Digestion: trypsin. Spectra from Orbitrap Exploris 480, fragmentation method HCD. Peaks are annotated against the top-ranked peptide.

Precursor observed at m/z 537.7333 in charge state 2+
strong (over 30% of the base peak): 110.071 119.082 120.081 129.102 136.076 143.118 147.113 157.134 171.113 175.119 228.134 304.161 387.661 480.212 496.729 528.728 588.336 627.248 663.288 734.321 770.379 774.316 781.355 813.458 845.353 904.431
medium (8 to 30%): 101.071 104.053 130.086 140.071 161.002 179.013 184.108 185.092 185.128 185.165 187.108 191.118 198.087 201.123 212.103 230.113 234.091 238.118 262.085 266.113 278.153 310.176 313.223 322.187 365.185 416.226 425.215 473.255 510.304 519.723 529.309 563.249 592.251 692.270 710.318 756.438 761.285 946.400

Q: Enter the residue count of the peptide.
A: Residue count: 9.

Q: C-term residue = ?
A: K, lysine.

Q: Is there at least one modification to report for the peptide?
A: Yes - oxidation on M5.

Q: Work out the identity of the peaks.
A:
147.113	y1+
278.153	y2+
365.185	y3+
480.212	y4+
627.248	y5+
774.316	y6+
387.661	y6++
845.353	y7+
946.400	y8+
230.113	b2+
129.102	y1-H2O+
130.086	y1-NH3+
563.249	y5-CH4SO+
710.318	y6-CH4SO+
781.355	y7-CH4SO+
212.103	b2-H2O+
692.270	b6-H2O+
101.071	a1+
528.728	precursor-H2O++
104.053	imm. M
120.081	imm. F

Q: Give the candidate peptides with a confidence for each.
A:
* QTAFM[Oxidation]DSMK (99%)

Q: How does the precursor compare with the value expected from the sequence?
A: Expected m/z 537.7334; deviation -0.1 ppm.

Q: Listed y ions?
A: y1, y2, y3, y4, y5, y6, y7 and y8.